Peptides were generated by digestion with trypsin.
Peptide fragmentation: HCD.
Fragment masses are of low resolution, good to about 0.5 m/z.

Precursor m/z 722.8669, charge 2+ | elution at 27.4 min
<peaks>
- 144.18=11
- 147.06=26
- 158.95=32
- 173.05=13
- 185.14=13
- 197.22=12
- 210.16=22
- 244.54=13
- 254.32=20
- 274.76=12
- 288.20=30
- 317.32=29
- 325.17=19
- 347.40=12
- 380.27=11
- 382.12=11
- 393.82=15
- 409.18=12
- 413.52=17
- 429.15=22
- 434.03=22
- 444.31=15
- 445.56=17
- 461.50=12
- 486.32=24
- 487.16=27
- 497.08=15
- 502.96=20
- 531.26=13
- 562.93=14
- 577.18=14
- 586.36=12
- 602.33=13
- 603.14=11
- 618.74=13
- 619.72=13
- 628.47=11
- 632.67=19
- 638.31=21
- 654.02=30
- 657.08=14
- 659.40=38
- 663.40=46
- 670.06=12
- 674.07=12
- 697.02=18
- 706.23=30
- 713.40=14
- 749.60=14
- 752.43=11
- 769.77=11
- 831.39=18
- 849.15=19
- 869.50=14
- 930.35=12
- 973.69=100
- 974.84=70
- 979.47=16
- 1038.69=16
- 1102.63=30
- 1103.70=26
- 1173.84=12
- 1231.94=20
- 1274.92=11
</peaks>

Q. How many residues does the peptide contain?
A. It contains 15 residues.

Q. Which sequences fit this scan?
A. {"LASAEPAAAQSTEAK": "99%"}

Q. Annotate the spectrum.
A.
ion	m/z
y1	147.06
b2	185.14
b3-18	254.32
b4-18	325.17
y3	347.40
a5	444.31
y6	663.40
y10	973.69
y10 iso1	974.84
b11-18	979.47
y11	1102.63
y11 iso1	1103.70
y12	1173.84